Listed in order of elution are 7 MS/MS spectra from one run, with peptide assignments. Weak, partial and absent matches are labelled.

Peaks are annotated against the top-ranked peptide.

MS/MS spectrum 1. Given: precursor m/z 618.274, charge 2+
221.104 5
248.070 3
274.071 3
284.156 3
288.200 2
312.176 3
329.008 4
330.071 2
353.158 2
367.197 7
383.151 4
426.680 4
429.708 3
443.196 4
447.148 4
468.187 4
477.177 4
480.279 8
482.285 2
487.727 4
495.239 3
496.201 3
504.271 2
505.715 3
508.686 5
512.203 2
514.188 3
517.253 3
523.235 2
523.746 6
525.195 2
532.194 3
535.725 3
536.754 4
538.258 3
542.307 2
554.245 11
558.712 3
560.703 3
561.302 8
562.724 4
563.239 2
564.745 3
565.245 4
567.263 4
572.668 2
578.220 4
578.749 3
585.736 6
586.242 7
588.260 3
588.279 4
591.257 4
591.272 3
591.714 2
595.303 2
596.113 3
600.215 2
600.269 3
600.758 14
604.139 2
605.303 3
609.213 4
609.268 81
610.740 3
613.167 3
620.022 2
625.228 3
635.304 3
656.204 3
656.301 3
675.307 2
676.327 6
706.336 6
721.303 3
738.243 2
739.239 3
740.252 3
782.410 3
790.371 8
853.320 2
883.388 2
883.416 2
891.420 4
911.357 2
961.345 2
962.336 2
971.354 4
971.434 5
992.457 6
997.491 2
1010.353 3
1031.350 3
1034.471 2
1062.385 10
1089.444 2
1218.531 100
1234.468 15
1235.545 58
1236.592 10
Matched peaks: 288.200 [y(2)] | 504.271 [y(4)] | 561.302 [y(5)] | 676.327 [y(6)] | 790.371 [y(7)] | 891.420 [y(8)] | 992.457 [y(9)] | 487.727 [y(9)-H2O(2+)] | 609.268 [prec-H2O(2+)] | 1235.545 [prec]
Suggested sequence: ENTTNDGTDIR
Conf.: leaning, 75%

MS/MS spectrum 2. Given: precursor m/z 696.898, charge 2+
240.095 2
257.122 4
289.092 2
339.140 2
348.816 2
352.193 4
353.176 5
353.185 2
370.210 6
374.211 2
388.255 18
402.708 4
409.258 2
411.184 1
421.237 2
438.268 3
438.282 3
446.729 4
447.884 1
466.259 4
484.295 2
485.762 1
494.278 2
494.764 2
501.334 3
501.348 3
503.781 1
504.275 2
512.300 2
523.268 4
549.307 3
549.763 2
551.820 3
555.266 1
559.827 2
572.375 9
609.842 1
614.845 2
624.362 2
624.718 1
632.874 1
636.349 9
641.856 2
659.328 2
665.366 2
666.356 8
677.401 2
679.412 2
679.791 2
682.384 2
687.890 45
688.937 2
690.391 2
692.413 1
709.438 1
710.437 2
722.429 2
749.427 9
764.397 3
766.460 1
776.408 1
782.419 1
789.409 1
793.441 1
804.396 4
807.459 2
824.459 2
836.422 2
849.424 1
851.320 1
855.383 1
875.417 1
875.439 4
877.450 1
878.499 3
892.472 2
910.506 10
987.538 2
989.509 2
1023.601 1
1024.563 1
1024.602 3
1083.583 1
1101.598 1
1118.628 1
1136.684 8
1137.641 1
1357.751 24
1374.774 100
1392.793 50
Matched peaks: 388.255 [y(3)] | 501.334 [y(4)] | 572.375 [y(5)] | 709.438 [y(6)] | 910.506 [y(8)] | 1023.601 [y(9)] | 512.300 [y(9)(2+)] | 1136.684 [y(10)] | 632.874 [y(11)(2+)] | 257.122 [b(2)] | 370.210 [b(3)] | 892.472 [b(8)] | 446.729 [b(8)(2+)] | 1118.628 [b(10)] | 559.827 [b(10)(2+)] | 692.413 [y(6)-NH3] | 503.781 [y(9)-NH3(2+)] | 624.362 [y(11)-NH3(2+)] | 240.095 [b(2)-NH3] | 352.193 [b(3)-H2O] | 353.185 [b(3)-NH3] | 466.259 [b(4)-NH3] | 666.356 [b(6)-H2O] | 804.396 [b(7)-NH3] | 402.708 [b(7)-NH3(2+)] | 875.439 [b(8)-NH3] | 987.538 [b(9)-H2O] | 494.278 [b(9)-H2O(2+)] | 494.764 [b(9)-NH3(2+)] | 1101.598 [b(10)-NH3] | 614.845 [b(11)-H2O(2+)] | 687.890 [prec-H2O(2+)] | 1392.793 [prec] | 339.140 [int SNH]
Suggested sequence: QQLLSNHAILQK
Conf.: confident, 99%
Matched intensity: 47% | Bonds covered: 9 of 11 | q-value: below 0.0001 | Species: Saccharomyces cerevisiae

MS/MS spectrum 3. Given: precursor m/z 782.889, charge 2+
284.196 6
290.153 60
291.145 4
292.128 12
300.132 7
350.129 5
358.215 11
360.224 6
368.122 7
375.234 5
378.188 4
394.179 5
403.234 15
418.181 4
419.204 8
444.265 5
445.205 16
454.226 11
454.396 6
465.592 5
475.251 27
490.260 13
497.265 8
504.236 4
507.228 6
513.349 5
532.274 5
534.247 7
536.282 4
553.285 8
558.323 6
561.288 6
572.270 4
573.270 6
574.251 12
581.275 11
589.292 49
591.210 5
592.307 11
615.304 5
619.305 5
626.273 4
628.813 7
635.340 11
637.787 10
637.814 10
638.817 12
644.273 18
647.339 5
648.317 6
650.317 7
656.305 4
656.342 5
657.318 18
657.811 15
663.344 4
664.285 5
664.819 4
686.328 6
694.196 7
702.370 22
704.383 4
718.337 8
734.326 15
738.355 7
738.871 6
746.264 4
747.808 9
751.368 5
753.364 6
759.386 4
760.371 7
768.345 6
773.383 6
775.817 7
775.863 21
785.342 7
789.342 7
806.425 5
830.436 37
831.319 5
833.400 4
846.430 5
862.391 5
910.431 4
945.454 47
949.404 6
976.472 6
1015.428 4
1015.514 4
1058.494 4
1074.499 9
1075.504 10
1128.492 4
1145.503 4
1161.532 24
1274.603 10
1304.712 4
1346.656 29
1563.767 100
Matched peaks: 360.224 [y(3)] | 475.251 [y(4)] | 589.292 [y(5)] | 702.370 [y(6)] | 830.436 [y(7)] | 945.454 [y(8)] | 1074.499 [y(9)] | 1161.532 [y(10)] | 581.275 [y(10)(2+)] | 1274.603 [y(11)] | 637.814 [y(11)(2+)] | 290.153 [b(3)] | 403.234 [b(4)] | 490.260 [b(5)] | 619.305 [b(6)] | 734.326 [b(7)] | 862.391 [b(8)] | 572.270 [y(5)-NH3] | 628.813 [y(11)-H2O(2+)] | 664.819 [y(12)-NH3(2+)] | 738.355 [y(13)-NH3(2+)] | 773.383 [prec-H2O(2+)] | 1563.767 [prec] | 573.270 [y(5)-NH3+i] | 1075.504 [y(9)+i]
Suggested sequence: AFALSEDQINDNVK picked at isotope +1
Conf.: fairly confident, 90%
Matched intensity: 48% | Bonds covered: 9 of 13

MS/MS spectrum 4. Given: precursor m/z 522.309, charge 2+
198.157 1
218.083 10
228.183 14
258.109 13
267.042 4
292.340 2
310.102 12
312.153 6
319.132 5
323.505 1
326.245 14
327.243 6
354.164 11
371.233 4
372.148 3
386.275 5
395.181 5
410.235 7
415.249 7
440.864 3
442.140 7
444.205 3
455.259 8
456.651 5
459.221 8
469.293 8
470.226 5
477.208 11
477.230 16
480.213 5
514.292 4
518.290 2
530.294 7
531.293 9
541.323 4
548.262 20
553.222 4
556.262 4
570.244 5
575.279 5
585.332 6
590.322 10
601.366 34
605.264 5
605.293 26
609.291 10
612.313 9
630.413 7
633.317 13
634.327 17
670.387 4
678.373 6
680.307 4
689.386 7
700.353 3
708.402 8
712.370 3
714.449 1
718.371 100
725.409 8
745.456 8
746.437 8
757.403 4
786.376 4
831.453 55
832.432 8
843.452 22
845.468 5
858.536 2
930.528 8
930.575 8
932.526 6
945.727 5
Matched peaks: 477.230 [y(5)] | 548.262 [y(6)] | 605.293 [y(7)] | 718.371 [y(8)] | 831.453 [y(9)] | 326.245 [b(3)] | 459.221 [y(5)-H2O] | 700.353 [y(8)-H2O] | 258.109 [int AGE]
Suggested sequence: VLLLGAGESGK
Conf.: fairly confident, 90%
Matched intensity: 36% | Bonds covered: 5 of 10 | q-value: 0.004 | Species: Saccharomyces cerevisiae

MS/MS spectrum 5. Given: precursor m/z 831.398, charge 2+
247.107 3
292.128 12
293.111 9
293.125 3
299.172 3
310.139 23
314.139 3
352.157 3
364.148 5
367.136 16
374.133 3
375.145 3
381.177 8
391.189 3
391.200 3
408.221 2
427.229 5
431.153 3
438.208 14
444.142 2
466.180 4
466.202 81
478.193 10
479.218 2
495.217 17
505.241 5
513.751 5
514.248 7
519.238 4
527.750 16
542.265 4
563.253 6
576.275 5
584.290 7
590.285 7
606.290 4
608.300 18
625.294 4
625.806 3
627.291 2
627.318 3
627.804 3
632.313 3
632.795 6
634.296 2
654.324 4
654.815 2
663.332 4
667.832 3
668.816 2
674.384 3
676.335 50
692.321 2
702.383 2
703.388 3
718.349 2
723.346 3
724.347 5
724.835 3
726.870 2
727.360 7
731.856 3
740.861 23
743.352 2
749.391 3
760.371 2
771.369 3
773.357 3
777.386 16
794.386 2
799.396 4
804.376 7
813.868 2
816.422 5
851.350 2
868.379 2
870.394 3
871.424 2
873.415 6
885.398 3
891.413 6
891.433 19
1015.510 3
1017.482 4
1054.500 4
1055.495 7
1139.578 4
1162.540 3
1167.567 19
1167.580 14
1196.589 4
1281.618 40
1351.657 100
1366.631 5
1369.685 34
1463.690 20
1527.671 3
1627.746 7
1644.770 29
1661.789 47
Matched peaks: nothing assigned
Suggested sequence: no peptide assigned

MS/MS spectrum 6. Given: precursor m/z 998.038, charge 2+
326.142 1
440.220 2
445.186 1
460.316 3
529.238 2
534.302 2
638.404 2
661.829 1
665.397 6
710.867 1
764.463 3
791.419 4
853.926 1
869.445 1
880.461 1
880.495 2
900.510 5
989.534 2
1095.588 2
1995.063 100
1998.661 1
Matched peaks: 460.316 [y(4)] | 900.510 [y(8)] | 665.397 [b(6)] | 764.463 [b(7)] | 1095.588 [b(10)] | 710.867 [b(13)(2+)] | 534.302 [b(5)-H2O] | 989.534 [prec-NH3(2+)] | 1995.063 [prec]
Suggested sequence: LITSHLVDTDPEVDSIIK
Conf.: fairly confident, 90%
Matched intensity: 87% | Bonds covered: 5 of 17 | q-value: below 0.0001 | Species: Saccharomyces cerevisiae

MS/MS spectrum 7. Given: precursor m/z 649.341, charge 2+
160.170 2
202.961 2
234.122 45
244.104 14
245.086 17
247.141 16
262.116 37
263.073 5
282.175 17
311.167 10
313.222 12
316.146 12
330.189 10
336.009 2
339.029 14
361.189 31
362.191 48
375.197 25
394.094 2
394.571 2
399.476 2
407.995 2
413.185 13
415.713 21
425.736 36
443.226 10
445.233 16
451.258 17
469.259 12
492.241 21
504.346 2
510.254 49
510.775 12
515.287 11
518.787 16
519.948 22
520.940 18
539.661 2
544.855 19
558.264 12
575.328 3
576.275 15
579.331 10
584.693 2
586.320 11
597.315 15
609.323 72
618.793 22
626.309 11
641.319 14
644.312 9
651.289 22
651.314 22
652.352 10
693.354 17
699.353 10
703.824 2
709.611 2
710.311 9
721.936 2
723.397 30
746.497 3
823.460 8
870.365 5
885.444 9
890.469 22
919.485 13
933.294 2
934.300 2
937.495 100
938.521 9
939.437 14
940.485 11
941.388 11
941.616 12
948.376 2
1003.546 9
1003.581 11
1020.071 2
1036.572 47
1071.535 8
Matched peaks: 510.254 [y(4)] | 609.323 [y(5)] | 425.736 [y(7)(2+)] | 937.495 [y(8)] | 469.259 [y(8)(2+)] | 1036.572 [y(9)] | 518.787 [y(9)(2+)] | 262.116 [b(2)] | 361.189 [b(3)] | 576.275 [b(5)] | 492.241 [y(4)-H2O] | 919.485 [y(8)-H2O] | 244.104 [b(2)-H2O] | 558.264 [b(5)-H2O] | 234.122 [a(2)]
Suggested sequence: NFVSQIVSEFK
Conf.: confident, 99%
Matched intensity: 42% | Bonds covered: 6 of 10 | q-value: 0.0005 | Species: Saccharomyces cerevisiae

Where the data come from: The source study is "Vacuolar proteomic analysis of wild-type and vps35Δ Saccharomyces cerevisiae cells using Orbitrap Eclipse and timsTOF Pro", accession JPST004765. The origin of the sample is Saccharomyces cerevisiae. Vacuoles isolated from stationary-phase yeast cells; label-free LC-MS/MS acquired on Orbitrap Eclipse and timsTOF Pro for cross-validation. Conditions of this sample: strain: BY4741; material: isolated vacuoles; genotype: wild type; time: stationary phase. Proteins were subjected to digestion with trypsin.